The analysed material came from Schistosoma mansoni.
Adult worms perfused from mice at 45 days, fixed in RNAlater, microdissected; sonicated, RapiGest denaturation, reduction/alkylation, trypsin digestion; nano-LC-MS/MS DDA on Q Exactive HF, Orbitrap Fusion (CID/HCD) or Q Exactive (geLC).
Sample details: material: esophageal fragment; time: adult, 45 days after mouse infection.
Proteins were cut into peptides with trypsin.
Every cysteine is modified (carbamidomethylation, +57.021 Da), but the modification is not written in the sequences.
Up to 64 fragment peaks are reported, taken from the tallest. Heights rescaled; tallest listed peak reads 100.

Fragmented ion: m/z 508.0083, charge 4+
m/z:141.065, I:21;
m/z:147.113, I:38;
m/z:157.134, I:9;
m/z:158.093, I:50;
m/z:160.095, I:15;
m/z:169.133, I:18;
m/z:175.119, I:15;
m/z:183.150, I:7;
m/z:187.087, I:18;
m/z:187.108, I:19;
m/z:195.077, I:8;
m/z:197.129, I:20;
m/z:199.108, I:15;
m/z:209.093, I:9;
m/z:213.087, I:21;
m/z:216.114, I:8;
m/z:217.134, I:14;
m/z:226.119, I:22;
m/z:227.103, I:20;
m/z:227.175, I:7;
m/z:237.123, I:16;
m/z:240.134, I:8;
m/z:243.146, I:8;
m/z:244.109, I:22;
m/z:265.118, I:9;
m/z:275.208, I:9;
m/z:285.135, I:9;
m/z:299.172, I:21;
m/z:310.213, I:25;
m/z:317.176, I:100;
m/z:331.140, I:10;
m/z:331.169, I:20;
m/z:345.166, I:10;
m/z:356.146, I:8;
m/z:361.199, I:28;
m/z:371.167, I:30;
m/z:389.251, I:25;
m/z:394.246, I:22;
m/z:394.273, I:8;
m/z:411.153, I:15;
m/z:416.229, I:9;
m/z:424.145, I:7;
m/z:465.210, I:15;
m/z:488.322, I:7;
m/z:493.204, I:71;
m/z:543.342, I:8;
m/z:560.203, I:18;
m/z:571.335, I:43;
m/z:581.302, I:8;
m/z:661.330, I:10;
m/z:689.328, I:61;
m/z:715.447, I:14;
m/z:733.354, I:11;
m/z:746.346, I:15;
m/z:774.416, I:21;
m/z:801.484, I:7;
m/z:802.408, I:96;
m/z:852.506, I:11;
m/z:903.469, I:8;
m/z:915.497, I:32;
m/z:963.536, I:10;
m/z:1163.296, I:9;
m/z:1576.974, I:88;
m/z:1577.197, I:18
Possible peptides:
#1 NALSGWLCM[+15.9949]QHNLVNKK: 0.90
Modifications: oxidation on M9
Precursor mass error: +0.4 ppm
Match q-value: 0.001
Protein: Sulfhydryl oxidase (A0A3Q0KJX9)
Location: 121-137
Organism: Schistosoma mansoni
Assigned peaks:
a2	158.093
y1	147.113
y3	389.251
b3	299.172
y6	715.447
y7	852.506
y8-NH3	963.536
y2	275.208
y4	488.322